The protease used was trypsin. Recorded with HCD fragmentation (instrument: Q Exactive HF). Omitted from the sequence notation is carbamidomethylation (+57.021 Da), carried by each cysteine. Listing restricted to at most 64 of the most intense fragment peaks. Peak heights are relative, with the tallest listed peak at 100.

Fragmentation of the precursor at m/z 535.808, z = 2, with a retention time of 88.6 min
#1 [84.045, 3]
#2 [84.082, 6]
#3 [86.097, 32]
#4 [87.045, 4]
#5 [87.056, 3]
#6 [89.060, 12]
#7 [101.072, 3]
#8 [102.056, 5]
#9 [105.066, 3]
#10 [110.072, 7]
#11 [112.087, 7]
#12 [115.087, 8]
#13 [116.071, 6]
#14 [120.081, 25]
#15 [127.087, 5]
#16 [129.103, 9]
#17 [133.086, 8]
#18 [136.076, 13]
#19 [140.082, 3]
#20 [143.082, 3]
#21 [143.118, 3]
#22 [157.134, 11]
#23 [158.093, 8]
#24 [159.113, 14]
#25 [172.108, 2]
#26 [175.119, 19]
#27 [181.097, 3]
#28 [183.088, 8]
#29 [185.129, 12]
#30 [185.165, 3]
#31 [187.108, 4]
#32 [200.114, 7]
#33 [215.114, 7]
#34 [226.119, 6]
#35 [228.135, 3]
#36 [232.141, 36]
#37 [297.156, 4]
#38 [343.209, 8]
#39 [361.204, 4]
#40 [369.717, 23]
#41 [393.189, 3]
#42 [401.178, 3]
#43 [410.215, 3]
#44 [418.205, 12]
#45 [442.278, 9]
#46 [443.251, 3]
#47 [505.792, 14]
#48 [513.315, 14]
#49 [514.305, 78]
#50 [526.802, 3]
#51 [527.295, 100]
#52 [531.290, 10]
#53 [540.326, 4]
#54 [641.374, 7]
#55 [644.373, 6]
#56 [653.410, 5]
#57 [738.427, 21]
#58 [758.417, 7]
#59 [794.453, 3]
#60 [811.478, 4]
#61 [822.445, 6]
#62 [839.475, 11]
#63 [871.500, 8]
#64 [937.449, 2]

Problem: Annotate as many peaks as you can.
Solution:
175.12  y_1
232.14  y_2
418.21  y_4
531.29  y_5
644.37  y_6
758.42  y_7
871.50  y_8
200.11  b_1
540.33  b_4
653.41  b_5
839.48  b_7
158.09  y_1-NH3
215.11  y_2-NH3
401.18  y_4-NH3
410.22  b_3-NH3
822.45  b_7-NH3
811.48  a_7
526.80  parent-H2O(2+)
527.30  parent-NH3(2+)
228.14  internal IN
84.05  immonium E-H2O
86.10  immonium L/I
87.06  immonium N
102.06  immonium E
112.09  immonium R-NH3

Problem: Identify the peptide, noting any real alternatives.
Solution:
* (+43.01)-RINLLGEGR (confidence 0.85)

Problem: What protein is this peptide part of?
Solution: Adenosylhomocysteinase (ahcY, A0A0S4KQ19), residues 329 to 337.